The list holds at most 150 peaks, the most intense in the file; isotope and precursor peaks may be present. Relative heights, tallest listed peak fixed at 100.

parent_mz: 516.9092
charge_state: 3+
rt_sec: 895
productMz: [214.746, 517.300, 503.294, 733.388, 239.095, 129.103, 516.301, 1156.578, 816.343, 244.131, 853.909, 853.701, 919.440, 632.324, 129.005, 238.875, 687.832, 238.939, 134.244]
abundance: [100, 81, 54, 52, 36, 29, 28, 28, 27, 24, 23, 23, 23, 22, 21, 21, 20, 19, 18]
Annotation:
129.103 → y1-18
244.131 → b2
503.294 → y4
632.324 → y5
733.388 → y6
816.343 → b7
919.440 → y8
Ranking:
1. KDEQEGETEAERK: highly likely, 90%
Elemental formula: C61H101N19O28
Precursor error: -0.4 ppm
Backbone bonds with an ion: 5 of 12
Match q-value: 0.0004
Taxon: Mus musculus

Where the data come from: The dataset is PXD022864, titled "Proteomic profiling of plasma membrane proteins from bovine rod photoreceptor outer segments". Organisms in this study: Bos taurus and Mus musculus. Proteomic profiling of photoreceptor outer segment plasma membrane proteins using label-free quantitation. These runs are mouse retina serial sections (protein distribution across retinal layers) and mouse rod outer segment absolute quantification runs. The sample: material: retina serial section; section number: 2. Digestion of the proteins employed trypsin. MS instrument: Q Exactive HF | fragmentation: HCD.